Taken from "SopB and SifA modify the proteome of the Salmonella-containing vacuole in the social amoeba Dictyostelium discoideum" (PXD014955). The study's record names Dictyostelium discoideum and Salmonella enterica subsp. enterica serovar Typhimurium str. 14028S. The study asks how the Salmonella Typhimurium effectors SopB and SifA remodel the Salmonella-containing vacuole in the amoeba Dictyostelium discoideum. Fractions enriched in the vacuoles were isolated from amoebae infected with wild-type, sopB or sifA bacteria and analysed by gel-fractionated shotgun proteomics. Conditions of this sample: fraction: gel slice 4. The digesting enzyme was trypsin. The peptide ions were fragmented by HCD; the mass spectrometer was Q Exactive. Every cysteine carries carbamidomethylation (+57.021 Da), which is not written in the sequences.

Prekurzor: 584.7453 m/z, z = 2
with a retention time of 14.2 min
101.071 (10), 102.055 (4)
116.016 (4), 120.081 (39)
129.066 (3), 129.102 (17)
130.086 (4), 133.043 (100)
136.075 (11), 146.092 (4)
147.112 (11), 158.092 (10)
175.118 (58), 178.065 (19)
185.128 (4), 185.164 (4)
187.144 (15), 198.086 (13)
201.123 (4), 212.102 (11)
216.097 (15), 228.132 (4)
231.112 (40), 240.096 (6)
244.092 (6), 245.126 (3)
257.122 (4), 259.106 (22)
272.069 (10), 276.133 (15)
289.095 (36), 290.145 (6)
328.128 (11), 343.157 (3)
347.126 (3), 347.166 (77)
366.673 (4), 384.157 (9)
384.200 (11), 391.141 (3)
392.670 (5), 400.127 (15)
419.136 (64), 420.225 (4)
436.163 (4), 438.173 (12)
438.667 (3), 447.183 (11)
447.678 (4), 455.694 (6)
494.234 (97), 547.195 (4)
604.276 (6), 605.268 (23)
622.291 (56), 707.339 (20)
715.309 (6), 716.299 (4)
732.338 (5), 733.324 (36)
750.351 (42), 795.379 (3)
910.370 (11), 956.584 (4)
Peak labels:
175.118,y1
290.145,y2
347.166,y3
494.234,y4
622.291,y5
750.351,y6
455.694,y7^2
259.106,b2
419.136,b3
547.195,b4
158.092,y1-17
604.276,y5-18
605.268,y5-17
732.338,y6-18
733.324,y6-17
366.673,y6-18^2
447.183,y7-17^2
231.112,a2
391.141,a3
257.122,internal QQ
276.133,internal QF
289.095,internal CQ
436.163,internal FCQ
101.071,imm(Q)
120.081,imm(F)
133.043,imm(C(cam))
Putative IDs:
- (pyro)-QFCQQFGDR (confident, 99%)
Molecular formula: C50H69N15O16S
Theoretical neutral mass: 1167.4767 Da
Backbone bonds with an ion: 7 of 8
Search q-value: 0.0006
Source protein: Phosphoenolpyruvate carboxykinase [GTP], mitochondrial (pck2, Q869Z4)
Residues: 626-634
Observed mass: 1167.476 Da